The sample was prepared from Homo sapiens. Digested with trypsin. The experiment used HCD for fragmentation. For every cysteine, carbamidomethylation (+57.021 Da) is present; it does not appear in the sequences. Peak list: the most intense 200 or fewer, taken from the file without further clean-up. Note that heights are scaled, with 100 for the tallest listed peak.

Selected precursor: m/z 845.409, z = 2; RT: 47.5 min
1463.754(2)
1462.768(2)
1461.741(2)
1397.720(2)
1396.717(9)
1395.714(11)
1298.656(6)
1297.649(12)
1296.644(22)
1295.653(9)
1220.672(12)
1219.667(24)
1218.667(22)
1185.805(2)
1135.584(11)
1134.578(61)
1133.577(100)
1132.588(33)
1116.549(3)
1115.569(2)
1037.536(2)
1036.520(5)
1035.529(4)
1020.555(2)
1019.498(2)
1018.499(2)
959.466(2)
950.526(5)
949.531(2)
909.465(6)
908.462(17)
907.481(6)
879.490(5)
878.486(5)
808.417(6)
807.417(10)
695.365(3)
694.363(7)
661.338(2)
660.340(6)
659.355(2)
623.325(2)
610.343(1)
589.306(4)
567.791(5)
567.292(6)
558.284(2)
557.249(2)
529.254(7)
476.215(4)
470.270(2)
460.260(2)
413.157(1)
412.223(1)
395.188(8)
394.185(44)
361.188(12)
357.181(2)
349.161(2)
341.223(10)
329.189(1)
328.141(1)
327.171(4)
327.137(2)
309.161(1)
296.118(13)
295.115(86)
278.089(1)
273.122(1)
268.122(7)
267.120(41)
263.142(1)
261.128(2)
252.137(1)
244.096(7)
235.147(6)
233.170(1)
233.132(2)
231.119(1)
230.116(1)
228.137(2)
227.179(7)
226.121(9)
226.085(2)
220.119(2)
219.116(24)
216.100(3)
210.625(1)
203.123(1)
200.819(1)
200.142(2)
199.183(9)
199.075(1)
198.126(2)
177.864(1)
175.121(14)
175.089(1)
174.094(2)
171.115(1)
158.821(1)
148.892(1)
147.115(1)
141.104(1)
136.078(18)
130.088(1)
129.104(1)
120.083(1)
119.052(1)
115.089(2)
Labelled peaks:
1133.577  y10
295.115  b2
1134.578  y10 isotope
394.185  b3
267.120  a2
219.116  FA internal
1296.644  y11
136.078  immonium Y
908.462  y8
175.121  y1
296.118  b2 isotope
1297.649  y11 isotope
361.188  y3
1135.584  y10 2nd isotope
1395.714  y12
807.417  y7
226.121  PQ internal
1396.717  y12 isotope
395.188  b3 isotope
268.122  a2 isotope
529.254  a4
808.417  y7 isotope
909.465  y8 isotope
235.147  VY-CO internal
660.340  y6
1298.656  y11 2nd isotope
567.292  y10^2+
567.791  y10^2+ isotope
1036.520  y9
476.215  y4
589.306  y5
327.171  PQT internal
1116.549  y10-NH3
1115.569  y10-H2O
661.338  y6 isotope
1397.720  y12 2nd isotope
233.132  YP-CO internal
558.284  y10-H2O^2+
1018.499  y9-H2O
1019.498  y9-H2O isotope
198.126  PQ-CO internal
557.249  b4
220.119  FA internal isotope
261.128  YP internal
263.142  VY internal
203.123  MV-CO internal
231.119  MV internal
309.161  PQT-H2O internal
120.083  immonium F
273.122  y2-NH3
230.116  QT internal
Best match: YMVYPQTFALN(deam)ADR
Confidence: 0.99
Modifications: deamidation on N11; Elemental formula: C77H112N18O23S; Calculated monoisotopic mass: 1688.7868 Da; Matched intensity: 73%; Backbone bonds with an ion: 11 of 13; Protein match: Large ribosomal subunit protein mL65 (MRPS30, Q9NP92); Protein positions: 91-104; Species: Homo sapiens; Measured neutral mass: 1688.803 Da; Order not shown by the fragments: Y1-M2, A12-D13